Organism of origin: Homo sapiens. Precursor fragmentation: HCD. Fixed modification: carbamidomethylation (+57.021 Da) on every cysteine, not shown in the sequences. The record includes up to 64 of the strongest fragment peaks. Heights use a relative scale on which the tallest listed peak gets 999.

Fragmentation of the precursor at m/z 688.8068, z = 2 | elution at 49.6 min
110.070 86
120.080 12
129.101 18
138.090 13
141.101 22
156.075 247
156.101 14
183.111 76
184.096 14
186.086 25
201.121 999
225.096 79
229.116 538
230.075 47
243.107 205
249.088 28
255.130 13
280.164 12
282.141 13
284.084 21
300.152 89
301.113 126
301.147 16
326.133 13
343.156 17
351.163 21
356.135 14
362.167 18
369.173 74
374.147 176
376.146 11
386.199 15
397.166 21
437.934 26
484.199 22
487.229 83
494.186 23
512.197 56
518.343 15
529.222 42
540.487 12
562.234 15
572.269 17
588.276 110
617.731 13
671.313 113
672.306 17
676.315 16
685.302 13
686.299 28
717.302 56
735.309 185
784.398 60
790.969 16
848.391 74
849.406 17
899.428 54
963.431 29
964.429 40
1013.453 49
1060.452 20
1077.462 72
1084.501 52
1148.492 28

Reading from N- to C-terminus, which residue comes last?
That is histidine (H).

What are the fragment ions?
{"156.075": "y1 +H", "243.107": "y2 +S", "374.147": "y3 +M", "487.229": "y4 +L", "588.276": "y5 +T", "735.309": "y6 +M[+15.9949]", "848.391": "y7 +I", "1077.462": "y9 +ND", "1148.492": "y10 +A", "229.116": "b2 +DL", "300.152": "b3 +A", "529.222": "b5 +ND", "225.096": "y2-H2O", "356.135": "y3-H2O", "671.313": "y6-CH4SO", "717.302": "y6-H2O", "784.398": "y7-CH4SO", "1084.501": "y10-CH4SO", "282.141": "b3-H2O", "397.166": "b4-NH3", "512.197": "b5-NH3", "201.121": "a2", "186.086": "int. AN", "230.075": "int. ND", "249.088": "int. M[+15.9949]T", "301.113": "int. AND", "343.156": "int. NDI", "110.070": "imm(H)"}

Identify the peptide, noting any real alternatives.
DLANDIM[+15.9949]TLMSH
Estimated confidence: 99%
Competing matches: none close

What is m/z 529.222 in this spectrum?
m/z 529.222 represents b5, namely the first 5 residues (DLAND), charge 1+.

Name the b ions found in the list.
b2, b3 and b5.

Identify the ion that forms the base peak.
m/z 201.121 is labelled a2, which refers to the first 2 residues (DL), charge 1+, minus CO.